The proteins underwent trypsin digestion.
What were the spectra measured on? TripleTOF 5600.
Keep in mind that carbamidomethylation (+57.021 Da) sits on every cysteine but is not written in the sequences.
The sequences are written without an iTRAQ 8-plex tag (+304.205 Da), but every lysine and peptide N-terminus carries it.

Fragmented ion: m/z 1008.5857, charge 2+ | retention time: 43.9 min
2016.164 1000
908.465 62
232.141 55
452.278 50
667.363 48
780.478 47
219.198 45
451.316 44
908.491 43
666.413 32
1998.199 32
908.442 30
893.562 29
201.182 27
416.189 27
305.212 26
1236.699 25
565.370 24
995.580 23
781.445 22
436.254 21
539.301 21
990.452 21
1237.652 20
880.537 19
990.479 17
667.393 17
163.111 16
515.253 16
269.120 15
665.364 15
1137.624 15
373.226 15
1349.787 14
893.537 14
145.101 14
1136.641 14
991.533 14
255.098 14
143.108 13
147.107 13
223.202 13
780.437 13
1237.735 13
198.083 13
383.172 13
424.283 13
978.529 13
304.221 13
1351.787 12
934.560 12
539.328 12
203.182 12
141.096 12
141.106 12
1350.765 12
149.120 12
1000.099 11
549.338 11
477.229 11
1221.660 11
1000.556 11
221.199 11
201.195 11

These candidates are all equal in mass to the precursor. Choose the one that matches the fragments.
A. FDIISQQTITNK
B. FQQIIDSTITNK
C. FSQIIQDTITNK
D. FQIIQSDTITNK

Answer: C

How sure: secure
Peak labels: 452.28 -> b1 | 667.36 -> b3 | 451.32 -> y1 | 666.41 -> y3 | 305.21 -> intact tag | 1236.70 -> y8 | 565.37 -> y2 | 995.58 -> y6 | 1237.65 -> b8 | 880.54 -> y5 | 1349.79 -> y9 | 893.54 -> b5 | 1136.64 -> b7 | 424.28 -> a1 | 978.53 -> y6-NH3 | 1350.77 -> b9